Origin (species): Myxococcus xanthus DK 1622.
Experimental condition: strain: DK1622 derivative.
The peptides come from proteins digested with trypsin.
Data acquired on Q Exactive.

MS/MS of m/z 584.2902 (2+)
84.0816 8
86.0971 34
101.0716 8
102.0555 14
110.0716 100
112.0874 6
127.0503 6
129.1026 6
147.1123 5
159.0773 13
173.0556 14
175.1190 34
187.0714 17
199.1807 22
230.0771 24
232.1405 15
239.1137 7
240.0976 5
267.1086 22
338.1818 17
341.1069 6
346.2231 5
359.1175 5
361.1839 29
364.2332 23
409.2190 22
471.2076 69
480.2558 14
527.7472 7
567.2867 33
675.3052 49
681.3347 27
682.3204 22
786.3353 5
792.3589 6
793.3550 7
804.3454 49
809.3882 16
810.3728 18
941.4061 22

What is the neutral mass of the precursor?
Subtract 1.00728 from the m/z and multiply the result by 2: 1166.566 Da.

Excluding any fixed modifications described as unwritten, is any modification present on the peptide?
No modifications to list.

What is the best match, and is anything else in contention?
LLHEAQDEGR (prob. 0.99)

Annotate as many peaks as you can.
- imm(L/I), 86.0971
- imm(Q), 101.0716
- imm(E), 102.0555
- imm(H), 110.0716
- imm(R-NH3), 112.0874
- internal EG-CO, 159.0773
- y1, 175.1190
- internal EG, 187.0714
- a2, 199.1807
- y2, 232.1405
- internal HE-CO, 239.1137
- internal HE, 267.1086
- b3-H2O, 346.2231
- y3, 361.1839
- b3, 364.2332
- y8++, 471.2076
- y9++, 527.7472
- y6, 675.3052
- y7-H2O, 786.3353
- y7, 804.3454
- y8, 941.4061

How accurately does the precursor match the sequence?
Against the calculated m/z of 584.2913, the error is -1.8 ppm.